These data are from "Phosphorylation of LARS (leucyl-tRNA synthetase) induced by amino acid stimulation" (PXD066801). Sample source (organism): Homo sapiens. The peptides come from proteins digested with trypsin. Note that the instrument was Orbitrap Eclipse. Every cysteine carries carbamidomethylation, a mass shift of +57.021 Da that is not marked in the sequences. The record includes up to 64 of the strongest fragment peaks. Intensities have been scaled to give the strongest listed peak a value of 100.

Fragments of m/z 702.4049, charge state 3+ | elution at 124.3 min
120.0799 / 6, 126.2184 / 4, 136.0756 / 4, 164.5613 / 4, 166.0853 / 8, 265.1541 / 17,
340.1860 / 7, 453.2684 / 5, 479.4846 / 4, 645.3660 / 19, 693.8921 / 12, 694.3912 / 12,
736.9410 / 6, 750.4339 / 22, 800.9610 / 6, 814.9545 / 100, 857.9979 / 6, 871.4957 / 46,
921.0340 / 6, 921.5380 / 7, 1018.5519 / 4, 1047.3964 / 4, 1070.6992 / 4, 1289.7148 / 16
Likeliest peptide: KAQLVVIAHDVDPIELVVF, highly likely
Modified residues: none | Molecular formula: C99H161N23O27 | Calculated mass: 2104.1932 Da | Error: -0.2 ppm | Explained intensity: 86% | Backbone bonds with an ion: 7 of 18 | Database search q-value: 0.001 | Source protein: Large ribosomal subunit protein eL8 (RPL7A, P62424) | Residues: 151-169 | Observed mass: 2104.193 Da | Residues the ladder does not order: K1-D12
Peak assignments:
120.0799 / 6 (F immonium), 126.2184 / 4 (unknown), 136.0756 / 4 (unknown), 164.5613 / 4 (unknown), 166.0853 / 8 (y1), 265.1541 / 17 (y2),
340.1860 / 7 (internal PIE), 453.2684 / 5 (internal PIEL), 479.4846 / 4 (unknown), 645.3660 / 19 (b12++), 693.8921 / 12 (b13++), 694.3912 / 12 (b13++ M+1),
736.9410 / 6 (unknown), 750.4339 / 22 (b14++), 800.9610 / 6 (unknown), 814.9545 / 100 (b15++), 857.9979 / 6 (unknown), 871.4957 / 46 (b16++),
921.0340 / 6 (b17++), 921.5380 / 7 (b17++ M+1), 1018.5519 / 4 (unknown), 1047.3964 / 4 (unknown), 1070.6992 / 4 (unknown), 1289.7148 / 16 (b12)